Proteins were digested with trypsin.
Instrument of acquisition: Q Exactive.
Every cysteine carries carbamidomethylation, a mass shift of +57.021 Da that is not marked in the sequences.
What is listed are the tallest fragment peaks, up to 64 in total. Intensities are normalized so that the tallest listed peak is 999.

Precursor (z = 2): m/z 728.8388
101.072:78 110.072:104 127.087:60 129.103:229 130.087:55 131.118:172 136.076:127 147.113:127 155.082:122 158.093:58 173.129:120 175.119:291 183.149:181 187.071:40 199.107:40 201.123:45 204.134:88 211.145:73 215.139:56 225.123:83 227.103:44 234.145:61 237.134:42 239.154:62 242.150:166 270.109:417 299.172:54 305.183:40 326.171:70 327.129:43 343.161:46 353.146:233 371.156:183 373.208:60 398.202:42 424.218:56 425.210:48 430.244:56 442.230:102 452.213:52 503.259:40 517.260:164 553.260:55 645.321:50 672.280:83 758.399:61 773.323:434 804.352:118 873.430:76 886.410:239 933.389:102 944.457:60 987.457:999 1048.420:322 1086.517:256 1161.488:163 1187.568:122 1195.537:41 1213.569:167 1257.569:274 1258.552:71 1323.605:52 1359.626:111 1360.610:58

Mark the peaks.
175.119: y(1) | 425.210: y(3) | 672.280: y(5) | 773.323: y(6) | 886.410: y(7) | 987.457: y(8) | 1086.517: y(9) | 1187.568: y(10) | 1359.626: y(12) | 155.082: b(2) | 270.109: b(3) | 371.156: b(4) | 158.093: y(1)-NH3 | 353.146: b(4)-H2O | 452.213: b(5)-H2O | 553.260: b(6)-H2O | 127.087: a(2) | 343.161: a(4) | 173.129: int TV-CO | 201.123: int TV | 215.139: int TI | 136.076: immonium Y

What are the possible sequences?
PGDTVTITCSSYR
Est. probability: 99%